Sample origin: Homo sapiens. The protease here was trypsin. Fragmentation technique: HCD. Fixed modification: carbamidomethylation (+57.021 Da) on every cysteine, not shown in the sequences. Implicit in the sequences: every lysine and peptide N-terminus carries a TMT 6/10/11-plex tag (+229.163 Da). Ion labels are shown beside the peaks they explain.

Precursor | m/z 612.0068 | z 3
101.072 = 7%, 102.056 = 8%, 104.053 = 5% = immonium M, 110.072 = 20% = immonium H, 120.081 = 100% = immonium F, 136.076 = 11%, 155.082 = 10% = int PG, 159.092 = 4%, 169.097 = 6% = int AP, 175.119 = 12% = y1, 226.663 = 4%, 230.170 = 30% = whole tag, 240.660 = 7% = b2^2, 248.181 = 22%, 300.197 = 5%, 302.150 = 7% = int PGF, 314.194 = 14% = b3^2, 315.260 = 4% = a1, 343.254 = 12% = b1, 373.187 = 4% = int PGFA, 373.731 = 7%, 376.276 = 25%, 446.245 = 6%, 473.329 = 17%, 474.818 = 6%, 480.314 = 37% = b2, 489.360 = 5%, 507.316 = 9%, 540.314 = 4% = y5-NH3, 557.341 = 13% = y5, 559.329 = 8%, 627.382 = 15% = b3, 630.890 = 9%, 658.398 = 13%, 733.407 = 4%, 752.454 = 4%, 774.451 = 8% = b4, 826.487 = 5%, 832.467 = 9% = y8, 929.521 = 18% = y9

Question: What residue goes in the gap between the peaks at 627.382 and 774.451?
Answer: Measured gap 147.069 versus residue mass 147.068: a match to phenylalanine (F).

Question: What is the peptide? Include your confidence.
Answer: LHFFMPGFAPLTAR
Estimated confidence: almost certain, 99%

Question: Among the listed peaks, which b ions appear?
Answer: b1, b2, b3 and b4.

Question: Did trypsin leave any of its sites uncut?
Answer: It has none.

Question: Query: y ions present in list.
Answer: y1, y5, y8 and y9.